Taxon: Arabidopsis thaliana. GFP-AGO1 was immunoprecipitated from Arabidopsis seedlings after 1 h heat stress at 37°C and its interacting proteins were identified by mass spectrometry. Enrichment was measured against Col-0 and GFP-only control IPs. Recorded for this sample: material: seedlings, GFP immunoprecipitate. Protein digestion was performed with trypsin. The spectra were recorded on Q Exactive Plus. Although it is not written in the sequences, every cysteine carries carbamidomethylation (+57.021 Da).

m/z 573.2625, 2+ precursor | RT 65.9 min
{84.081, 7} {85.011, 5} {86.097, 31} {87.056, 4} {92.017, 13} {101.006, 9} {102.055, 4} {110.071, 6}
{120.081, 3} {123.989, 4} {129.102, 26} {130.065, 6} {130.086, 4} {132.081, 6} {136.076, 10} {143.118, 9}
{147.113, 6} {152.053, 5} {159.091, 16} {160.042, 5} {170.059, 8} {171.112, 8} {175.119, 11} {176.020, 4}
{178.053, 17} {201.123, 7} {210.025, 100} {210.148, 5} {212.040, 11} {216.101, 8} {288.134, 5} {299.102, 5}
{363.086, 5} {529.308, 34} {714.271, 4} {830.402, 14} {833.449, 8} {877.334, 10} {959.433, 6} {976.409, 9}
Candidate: WEGEDPGISR
Reliability: 0.99
Elemental formula: C49H72N14O18
Calculated monoisotopic mass: 1144.5149 Da
Backbone bonds with an ion: 5 of 9
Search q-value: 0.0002
Precursor neutral mass: 1144.510 Da
Fragment matches: {"L/I immonium": 86.10, "E immonium": 102.06, "W immonium": 159.09, "y1": 175.12, "a2": 288.13, "y5": 529.31, "b6": 714.27, "y8": 830.40, "y9": 959.43}